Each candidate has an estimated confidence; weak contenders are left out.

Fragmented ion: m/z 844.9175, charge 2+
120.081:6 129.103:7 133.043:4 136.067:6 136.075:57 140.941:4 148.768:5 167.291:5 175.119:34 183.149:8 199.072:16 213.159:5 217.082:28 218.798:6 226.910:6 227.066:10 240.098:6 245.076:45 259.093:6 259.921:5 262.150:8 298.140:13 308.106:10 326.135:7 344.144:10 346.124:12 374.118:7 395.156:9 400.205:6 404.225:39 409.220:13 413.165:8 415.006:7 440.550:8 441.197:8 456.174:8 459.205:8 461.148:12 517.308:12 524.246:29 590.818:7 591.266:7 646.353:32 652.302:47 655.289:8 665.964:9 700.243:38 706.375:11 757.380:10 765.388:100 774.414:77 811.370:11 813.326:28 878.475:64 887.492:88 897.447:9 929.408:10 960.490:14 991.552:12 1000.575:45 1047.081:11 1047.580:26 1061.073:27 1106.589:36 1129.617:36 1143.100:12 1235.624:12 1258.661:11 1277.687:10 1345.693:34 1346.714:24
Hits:
1) EDVSEELIQEITQR, very high
PTMs: none
Precursor mass error: -3.6 ppm
Taxon: Homo sapiens
Ions assigned:
175.119	y(1)
217.082	a(2)
227.066	b(2)-H2O
245.076	b(2)
326.135	b(3)-H2O
344.144	b(3)
346.124	internal SEE
404.225	y(3)
413.165	b(4)-H2O
459.205	internal SEEL
517.308	y(4)
646.353	y(5)
757.380	y(6)-NH3
774.414	y(6)
887.492	y(7)
1000.575	y(8)
1129.617	y(9)
1258.661	y(10)
1345.693	y(11)

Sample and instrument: Source organism: Homo sapiens. Recorded for this sample: run type: fraction series; strain: Hep3B; material: cells; health: hepatocellular carcinoma; method: Q Exactive, data-dependent LC-MS/MS; fraction: fraction 21. Tandem mass spectra were obtained by HCD.